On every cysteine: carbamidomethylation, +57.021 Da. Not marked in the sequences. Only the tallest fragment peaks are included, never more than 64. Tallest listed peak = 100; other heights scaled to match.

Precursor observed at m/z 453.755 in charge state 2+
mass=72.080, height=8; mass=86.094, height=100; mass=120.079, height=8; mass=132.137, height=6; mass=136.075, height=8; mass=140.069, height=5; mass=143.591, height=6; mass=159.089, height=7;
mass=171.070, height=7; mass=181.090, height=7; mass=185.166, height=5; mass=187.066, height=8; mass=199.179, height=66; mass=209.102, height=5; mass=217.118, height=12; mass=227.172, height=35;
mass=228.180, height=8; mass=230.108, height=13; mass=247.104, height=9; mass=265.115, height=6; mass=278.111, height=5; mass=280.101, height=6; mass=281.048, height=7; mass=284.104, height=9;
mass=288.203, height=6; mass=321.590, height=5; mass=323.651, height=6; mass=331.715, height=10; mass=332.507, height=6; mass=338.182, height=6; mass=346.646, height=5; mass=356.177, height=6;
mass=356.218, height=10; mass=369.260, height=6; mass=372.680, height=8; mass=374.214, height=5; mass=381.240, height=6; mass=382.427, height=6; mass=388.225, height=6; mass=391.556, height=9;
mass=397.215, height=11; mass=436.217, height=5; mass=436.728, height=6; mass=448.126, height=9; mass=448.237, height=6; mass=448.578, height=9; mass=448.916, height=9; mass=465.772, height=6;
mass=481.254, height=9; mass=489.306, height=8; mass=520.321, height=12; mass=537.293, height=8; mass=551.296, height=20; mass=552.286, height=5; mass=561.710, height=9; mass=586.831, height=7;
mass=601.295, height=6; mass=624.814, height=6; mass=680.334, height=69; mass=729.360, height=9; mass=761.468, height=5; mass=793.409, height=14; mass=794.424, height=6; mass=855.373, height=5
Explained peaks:
y3 +NVR	388.23
y4 +Y	551.30
y5 +E	680.33
y6 +I	793.41
y6++	397.22
b2 +LI	227.17
b3 +E	356.22
a2	199.18
int(YN)	278.11
Imm-V	72.08
Imm-L/I	86.09
Imm-Y	136.08
Possible sequences:
- LIEYNVR	90%
Mods: none | Chemical formula: C41H67N11O12 | Monoisotopic mass: 905.4971 Da | Explained intensity: 49% | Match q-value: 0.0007 | Source protein: phosphoribosylamine--glycine ligase (L484_002332, W9R8C0)

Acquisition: The origin of the sample is Morus alba. Sample details: material: suspension culture cells; extract: total protein, phenol extraction, tryptic digest. Protein cleavage by trypsin. Instrument: 6550 iFunnel Q-TOF LC/MS, CID.